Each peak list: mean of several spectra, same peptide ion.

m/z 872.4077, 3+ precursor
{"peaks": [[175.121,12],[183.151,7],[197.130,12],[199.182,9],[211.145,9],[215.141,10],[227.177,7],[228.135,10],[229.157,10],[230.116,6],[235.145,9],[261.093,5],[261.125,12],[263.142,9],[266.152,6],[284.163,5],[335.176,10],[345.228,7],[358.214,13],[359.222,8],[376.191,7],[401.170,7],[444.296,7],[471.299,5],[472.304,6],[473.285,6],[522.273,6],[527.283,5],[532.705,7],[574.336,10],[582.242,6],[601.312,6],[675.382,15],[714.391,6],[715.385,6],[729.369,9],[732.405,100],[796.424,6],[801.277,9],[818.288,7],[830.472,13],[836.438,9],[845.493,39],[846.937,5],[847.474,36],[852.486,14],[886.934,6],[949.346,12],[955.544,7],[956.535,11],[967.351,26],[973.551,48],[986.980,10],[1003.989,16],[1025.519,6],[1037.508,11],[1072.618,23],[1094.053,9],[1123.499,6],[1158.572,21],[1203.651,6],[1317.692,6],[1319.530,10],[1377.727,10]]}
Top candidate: QYC[+57.0215]PVCGSM[+15.9949]PVSSMVQIGTTQGLR (very likely)
PTMs: carbamidomethylation on C3 and oxidation on M9
Formula: C108H179N31O36S4
Protein match: Protein FdhE (fdhE, P13024)
Residues: 188-211
Peak annotations: 175.121 (y(1)), 345.228 (y(3)), 473.285 (y(4)), 574.336 (y(5)), 675.382 (y(6)), 732.405 (y(7)), 845.493 (y(8)), 973.551 (y(9)), 1072.618 (y(10)), 1203.651 (y(11)), 1377.727 (y(13)), 714.391 (y(7)-H2O), 715.385 (y(7)-NH3), 955.544 (y(9)-H2O), 956.535 (y(9)-NH3), 197.130 (PV internal), 228.135 (VQ internal), 230.116 (TQ internal), 266.152 (PVS-H2O internal), 284.163 (PVS internal), 601.312 (PVSSMV internal)

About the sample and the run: Sample origin: Escherichia coli. Peptides were fragmented with HCD.